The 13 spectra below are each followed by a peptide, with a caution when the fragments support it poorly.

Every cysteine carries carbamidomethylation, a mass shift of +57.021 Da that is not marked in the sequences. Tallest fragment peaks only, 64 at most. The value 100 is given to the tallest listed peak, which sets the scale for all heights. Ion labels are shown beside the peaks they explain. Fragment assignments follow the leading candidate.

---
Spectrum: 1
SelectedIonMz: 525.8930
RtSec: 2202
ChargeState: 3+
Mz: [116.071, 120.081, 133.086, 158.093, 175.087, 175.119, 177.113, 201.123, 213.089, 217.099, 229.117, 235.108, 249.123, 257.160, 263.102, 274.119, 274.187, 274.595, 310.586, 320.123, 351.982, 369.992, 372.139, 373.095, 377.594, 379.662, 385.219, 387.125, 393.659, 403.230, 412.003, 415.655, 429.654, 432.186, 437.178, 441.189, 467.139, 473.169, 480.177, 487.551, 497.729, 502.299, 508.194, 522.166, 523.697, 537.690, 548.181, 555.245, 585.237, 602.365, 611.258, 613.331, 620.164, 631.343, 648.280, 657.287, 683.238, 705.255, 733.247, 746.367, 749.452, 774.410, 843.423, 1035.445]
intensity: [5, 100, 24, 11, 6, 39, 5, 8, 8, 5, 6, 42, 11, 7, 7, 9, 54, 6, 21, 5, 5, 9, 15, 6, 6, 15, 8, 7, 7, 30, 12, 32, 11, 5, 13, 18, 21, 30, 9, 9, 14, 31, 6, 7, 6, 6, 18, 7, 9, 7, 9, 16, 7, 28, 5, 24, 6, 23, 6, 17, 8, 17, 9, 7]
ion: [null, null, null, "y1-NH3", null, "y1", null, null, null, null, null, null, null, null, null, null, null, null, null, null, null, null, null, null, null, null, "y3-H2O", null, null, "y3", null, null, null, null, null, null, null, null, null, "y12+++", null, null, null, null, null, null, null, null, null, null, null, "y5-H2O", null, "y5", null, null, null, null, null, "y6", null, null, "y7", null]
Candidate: DNGMEWPDDLDLR - moderate

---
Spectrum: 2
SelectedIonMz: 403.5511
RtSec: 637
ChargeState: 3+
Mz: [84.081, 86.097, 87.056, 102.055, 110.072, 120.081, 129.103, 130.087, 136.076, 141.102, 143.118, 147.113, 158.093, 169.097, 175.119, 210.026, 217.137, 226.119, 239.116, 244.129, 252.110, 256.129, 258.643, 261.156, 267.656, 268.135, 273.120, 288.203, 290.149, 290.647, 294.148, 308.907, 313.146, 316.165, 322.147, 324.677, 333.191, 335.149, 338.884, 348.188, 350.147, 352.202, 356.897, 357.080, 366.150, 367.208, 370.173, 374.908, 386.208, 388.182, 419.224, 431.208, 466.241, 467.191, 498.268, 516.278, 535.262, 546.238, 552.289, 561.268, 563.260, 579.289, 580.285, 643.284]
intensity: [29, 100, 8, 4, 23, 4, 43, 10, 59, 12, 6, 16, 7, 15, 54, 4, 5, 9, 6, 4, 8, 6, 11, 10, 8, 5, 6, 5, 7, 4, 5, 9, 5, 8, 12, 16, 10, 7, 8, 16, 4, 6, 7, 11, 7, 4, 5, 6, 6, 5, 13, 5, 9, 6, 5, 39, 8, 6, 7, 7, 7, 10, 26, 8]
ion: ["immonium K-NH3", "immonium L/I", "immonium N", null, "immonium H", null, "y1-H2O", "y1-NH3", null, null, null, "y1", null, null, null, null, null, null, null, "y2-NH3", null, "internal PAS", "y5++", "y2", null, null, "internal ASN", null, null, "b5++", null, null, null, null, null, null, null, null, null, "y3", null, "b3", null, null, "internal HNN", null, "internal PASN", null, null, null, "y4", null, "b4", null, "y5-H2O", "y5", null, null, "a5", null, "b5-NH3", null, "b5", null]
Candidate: LTHNNIPASNK - very strong
Theoretical neutral mass: 1207.6309 Da
Intensity explained: 51%
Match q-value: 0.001

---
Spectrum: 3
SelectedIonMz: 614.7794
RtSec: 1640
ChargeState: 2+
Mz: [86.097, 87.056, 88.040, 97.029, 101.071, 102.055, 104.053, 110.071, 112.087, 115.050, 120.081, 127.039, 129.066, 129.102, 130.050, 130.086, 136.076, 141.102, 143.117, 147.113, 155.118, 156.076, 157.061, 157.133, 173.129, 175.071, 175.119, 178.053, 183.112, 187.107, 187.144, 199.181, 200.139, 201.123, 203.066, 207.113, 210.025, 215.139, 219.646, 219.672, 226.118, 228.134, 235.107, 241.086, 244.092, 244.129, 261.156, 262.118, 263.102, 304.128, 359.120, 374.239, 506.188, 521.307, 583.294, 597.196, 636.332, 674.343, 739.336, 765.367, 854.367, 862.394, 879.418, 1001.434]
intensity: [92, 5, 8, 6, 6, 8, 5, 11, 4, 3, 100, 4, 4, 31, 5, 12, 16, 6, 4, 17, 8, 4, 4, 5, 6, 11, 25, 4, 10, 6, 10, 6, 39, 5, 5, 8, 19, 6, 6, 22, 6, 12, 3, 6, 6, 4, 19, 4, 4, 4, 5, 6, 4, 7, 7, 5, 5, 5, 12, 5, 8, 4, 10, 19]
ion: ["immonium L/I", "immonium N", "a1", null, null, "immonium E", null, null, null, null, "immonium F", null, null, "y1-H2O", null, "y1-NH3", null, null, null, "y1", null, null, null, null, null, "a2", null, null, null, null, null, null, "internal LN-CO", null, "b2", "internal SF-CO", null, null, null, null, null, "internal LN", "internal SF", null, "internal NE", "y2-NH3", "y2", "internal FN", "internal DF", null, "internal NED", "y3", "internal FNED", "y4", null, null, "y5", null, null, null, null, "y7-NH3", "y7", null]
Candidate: DSFNEDFLNK - very strong
Theoretical neutral mass: 1227.5408 Da
Intensity explained: 59%
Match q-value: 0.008

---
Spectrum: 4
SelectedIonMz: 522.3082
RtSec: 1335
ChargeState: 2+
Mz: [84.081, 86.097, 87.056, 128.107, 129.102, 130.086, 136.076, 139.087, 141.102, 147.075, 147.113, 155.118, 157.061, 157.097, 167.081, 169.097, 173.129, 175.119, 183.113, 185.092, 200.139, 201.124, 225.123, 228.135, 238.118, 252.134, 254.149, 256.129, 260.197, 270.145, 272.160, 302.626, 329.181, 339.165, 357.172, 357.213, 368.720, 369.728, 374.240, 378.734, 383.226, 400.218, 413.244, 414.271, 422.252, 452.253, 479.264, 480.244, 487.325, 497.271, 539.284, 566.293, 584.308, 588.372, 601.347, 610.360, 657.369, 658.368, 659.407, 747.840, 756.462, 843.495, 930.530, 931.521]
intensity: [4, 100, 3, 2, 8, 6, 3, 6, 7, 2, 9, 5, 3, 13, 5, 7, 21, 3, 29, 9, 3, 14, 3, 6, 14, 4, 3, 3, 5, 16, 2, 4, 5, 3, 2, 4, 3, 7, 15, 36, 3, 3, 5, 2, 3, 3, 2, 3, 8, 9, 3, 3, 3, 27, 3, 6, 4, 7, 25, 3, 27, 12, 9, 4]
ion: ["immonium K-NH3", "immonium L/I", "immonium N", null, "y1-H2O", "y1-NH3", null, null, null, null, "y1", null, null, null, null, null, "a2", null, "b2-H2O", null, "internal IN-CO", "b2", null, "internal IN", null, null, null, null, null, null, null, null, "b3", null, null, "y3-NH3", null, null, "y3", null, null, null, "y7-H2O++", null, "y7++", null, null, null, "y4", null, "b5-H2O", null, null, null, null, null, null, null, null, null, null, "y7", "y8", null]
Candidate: ISQLDIINK - moderate

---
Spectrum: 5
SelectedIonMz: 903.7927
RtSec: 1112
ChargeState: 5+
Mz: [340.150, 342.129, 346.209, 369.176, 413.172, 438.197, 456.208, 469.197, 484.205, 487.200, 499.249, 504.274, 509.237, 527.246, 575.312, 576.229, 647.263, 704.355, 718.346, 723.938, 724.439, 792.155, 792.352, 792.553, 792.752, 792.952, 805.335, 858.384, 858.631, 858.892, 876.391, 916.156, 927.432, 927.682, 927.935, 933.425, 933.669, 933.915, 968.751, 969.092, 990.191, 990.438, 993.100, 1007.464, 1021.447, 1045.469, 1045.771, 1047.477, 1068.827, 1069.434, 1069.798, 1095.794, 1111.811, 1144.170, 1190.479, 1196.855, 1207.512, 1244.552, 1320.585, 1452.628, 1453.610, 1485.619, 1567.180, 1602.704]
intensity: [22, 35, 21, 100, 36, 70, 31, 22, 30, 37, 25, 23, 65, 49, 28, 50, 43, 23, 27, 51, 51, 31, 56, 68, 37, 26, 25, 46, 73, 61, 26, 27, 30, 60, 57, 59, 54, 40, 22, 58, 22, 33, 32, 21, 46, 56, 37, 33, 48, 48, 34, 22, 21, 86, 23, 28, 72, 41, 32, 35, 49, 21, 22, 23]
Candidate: no confident match

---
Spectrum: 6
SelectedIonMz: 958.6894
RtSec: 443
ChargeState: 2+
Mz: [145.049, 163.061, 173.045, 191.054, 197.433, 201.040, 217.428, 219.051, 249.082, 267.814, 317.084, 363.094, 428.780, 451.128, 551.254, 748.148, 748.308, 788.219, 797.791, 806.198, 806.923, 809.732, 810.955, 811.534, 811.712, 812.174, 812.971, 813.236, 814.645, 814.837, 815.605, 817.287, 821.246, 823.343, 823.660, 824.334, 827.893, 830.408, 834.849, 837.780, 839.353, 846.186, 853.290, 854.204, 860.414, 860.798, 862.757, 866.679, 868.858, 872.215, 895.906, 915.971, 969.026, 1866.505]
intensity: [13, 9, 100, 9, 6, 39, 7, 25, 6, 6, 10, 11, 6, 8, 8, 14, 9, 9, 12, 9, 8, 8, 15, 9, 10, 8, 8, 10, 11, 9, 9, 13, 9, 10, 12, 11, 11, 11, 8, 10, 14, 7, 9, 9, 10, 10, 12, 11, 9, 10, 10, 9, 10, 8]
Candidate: no peptide assigned

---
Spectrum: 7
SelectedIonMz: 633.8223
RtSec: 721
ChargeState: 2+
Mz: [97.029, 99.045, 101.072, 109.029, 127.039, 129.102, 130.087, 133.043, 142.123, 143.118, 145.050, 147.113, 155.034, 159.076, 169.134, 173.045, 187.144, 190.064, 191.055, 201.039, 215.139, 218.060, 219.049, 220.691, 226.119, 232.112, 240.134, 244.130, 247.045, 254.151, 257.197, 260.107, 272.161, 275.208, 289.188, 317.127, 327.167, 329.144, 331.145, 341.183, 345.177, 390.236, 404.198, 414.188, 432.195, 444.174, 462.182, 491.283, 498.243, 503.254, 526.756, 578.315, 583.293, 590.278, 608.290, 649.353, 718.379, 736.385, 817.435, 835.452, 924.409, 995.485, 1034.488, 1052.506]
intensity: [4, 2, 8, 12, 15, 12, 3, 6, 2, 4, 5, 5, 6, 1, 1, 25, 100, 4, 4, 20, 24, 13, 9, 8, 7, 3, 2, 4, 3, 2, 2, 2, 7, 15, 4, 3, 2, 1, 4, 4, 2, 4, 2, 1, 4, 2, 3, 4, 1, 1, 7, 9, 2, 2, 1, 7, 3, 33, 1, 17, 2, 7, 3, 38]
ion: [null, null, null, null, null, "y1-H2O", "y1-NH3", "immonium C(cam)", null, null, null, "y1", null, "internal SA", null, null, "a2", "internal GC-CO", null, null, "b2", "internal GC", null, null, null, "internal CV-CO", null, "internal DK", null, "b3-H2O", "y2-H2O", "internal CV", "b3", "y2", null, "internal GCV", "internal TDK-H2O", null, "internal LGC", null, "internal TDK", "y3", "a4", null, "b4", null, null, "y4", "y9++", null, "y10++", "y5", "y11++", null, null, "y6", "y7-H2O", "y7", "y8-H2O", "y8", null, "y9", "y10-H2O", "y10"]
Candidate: TLGCVSASTDKK - very strong
Theoretical neutral mass: 1265.6286 Da
Intensity explained: 69%
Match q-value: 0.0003

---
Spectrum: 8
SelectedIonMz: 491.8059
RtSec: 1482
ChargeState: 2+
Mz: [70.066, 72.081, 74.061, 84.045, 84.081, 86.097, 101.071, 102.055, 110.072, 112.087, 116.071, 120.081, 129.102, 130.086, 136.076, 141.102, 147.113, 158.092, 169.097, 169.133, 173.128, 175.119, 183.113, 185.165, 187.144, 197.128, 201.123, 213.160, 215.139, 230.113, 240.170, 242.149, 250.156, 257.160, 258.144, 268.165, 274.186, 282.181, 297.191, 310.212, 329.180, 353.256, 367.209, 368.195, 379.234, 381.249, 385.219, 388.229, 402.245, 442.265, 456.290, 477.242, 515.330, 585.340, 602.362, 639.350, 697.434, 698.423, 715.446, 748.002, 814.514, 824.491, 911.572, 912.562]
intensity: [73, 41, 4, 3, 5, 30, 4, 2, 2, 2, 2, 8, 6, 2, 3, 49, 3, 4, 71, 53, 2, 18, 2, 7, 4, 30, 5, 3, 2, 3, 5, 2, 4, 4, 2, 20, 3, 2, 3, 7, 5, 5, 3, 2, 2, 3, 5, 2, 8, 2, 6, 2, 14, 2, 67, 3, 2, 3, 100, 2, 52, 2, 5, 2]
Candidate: unassigned

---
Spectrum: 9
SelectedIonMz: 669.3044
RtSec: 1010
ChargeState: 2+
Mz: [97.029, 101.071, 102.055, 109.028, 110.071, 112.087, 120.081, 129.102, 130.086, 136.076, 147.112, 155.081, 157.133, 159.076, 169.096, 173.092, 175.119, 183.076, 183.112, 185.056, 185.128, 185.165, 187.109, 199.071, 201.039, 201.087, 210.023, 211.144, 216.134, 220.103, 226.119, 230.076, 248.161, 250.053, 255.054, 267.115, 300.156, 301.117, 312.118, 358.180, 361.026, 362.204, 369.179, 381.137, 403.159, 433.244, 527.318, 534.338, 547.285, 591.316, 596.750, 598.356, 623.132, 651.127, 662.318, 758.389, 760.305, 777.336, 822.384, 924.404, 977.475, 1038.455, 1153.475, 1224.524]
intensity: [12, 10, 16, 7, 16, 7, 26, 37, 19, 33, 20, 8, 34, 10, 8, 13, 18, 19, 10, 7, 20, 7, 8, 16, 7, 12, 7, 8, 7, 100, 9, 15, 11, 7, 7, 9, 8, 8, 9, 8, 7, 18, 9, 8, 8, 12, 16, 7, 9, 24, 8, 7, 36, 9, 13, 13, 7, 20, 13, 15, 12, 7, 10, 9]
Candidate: none found

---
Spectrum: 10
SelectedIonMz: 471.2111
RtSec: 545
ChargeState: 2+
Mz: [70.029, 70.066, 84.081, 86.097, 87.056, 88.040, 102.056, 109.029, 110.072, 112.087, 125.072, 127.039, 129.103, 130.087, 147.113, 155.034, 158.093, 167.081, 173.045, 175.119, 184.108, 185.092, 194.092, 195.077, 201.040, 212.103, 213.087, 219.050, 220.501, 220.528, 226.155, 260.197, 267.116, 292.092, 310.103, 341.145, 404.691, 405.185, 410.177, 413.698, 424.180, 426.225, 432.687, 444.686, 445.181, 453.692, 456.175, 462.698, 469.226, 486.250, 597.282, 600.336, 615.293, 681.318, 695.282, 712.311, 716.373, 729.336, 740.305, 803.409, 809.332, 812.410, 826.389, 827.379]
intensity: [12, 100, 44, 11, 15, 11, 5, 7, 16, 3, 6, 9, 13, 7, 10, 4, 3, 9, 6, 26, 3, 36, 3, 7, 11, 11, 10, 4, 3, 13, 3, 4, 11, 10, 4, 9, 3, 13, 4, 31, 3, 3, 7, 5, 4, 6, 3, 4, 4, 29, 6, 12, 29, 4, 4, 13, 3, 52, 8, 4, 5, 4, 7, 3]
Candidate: none found

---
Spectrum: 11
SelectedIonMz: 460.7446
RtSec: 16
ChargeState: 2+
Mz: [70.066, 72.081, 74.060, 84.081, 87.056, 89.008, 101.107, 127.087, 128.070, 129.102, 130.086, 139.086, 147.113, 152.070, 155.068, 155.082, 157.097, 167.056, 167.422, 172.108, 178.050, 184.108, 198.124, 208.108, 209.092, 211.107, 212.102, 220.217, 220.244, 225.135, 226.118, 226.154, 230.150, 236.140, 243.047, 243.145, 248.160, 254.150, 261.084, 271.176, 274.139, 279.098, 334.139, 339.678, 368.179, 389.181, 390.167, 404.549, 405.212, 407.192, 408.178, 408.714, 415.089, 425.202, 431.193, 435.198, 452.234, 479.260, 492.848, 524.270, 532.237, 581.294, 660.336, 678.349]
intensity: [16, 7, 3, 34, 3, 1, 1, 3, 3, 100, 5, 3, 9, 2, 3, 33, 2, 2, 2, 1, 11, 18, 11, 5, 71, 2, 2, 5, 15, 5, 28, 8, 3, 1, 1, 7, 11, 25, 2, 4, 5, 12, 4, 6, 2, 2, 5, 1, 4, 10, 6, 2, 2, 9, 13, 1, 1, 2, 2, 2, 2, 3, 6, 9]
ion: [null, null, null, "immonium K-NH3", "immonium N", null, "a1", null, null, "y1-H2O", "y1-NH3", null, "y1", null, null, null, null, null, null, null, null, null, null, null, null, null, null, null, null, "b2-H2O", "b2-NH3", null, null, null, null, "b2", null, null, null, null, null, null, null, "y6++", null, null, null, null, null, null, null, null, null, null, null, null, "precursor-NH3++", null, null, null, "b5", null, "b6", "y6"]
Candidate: KNDSSKNK - weak

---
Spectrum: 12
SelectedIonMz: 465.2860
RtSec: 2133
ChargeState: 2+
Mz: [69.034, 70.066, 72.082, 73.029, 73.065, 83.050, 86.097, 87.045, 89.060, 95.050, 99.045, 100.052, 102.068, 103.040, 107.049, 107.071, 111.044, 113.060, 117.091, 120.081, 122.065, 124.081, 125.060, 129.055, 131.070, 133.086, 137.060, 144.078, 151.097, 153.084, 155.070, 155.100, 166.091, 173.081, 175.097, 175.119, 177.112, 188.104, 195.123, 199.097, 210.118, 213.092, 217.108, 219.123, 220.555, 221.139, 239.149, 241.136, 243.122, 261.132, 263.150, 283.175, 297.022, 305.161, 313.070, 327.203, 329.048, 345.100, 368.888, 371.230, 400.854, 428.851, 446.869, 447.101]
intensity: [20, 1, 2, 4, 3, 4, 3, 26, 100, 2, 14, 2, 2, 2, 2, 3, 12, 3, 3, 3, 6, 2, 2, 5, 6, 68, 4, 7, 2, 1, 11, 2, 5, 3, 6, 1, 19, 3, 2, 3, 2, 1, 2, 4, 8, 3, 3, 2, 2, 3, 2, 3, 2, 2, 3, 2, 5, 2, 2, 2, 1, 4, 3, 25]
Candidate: no peptide assigned

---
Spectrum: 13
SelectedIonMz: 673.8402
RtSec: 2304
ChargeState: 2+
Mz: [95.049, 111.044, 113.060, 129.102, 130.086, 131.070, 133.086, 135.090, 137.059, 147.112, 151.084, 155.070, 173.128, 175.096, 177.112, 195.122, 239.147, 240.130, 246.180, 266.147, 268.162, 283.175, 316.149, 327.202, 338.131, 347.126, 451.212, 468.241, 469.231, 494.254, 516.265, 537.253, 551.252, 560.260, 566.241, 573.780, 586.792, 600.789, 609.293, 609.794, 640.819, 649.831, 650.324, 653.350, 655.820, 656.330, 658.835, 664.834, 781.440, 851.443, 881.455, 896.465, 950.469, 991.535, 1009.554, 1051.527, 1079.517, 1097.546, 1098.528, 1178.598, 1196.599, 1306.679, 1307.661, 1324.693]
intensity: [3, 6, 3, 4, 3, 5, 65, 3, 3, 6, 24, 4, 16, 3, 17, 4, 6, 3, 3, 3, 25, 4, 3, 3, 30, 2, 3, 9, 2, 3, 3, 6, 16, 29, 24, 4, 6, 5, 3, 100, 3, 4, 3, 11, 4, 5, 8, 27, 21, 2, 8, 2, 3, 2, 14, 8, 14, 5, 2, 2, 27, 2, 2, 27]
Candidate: unidentified

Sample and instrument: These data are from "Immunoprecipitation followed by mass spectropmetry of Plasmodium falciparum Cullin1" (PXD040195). The sample was sourced from Plasmodium falciparum 3D7. The sample: material: parasite lysate (asexual erythrocytic stages); genotype: GFP-expressing control; treatment: GFP-Trap immunoprecipitation; time: asynchronous culture; medium: RPMI 1640-albumax with human erythrocytes; extract: GFP-Trap eluate, in-gel tryptic digest. enzyme=trypsin. Fragmentation was carried out by HCD, with Q Exactive HF as the instrument.